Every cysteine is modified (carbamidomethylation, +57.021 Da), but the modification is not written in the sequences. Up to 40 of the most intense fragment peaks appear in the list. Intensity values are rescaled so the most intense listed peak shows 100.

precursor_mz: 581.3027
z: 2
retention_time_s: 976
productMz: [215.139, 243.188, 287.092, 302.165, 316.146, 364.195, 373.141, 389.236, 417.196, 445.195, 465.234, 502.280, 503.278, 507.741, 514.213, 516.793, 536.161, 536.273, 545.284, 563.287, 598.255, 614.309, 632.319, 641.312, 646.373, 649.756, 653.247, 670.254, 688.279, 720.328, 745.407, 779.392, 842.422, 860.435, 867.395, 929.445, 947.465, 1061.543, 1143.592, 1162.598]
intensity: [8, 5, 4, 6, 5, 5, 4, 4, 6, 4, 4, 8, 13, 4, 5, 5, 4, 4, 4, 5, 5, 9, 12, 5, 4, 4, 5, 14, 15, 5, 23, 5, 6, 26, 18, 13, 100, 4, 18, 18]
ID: TLSDIENELK - confident
Calculated monoisotopic mass: 1160.5925 Da; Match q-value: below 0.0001; Source protein: Nuclear migration protein NUM1 (NUM1, Q00402); Residues: 1593-1602; Stretches of unproven order: T1-L2, E8-K10
Fragment assignments:
* 389.236 = y3
* 503.278 = y4
* 632.319 = y5
* 745.407 = y6
* 860.435 = y7
* 947.465 = y8
* 215.139 = b2
* 417.196 = b4
* 614.309 = y5-H2O
* 842.422 = y7-H2O
* 929.445 = y8-H2O
* 465.234 = y8-H2O++
* 641.312 = b6-H2O
* 445.195 = SDIE internal

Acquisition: The sample analysed here came from Saccharomyces cerevisiae. Recorded for this sample: strain: BY4741; material: isolated vacuoles; genotype: vps35 deletion; time: stationary phase. Protease for the digest: trypsin. The experiment used timsTOF Pro as its mass spectrometer.